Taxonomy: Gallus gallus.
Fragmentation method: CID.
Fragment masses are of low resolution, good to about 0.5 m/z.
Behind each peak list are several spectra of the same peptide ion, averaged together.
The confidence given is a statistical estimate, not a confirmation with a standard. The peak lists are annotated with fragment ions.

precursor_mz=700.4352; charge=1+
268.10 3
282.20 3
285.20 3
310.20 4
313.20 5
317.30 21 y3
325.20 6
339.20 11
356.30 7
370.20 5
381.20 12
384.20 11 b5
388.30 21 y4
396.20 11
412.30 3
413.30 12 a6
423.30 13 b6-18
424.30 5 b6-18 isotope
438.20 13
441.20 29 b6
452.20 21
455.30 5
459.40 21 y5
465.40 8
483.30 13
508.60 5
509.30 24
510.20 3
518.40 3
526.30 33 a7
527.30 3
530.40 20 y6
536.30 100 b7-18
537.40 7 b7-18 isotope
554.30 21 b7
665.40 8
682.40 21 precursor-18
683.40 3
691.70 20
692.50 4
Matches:
1. GLAAAGLK, 0.99
Formula: C31H57N9O9
Monoisotopic mass: 699.4279 Da
Protein match: Vitellogenin-3 (Fragments) (VTG3, Q91025)
Species: Gallus gallus
Residues whose order the peaks leave open: G1-L2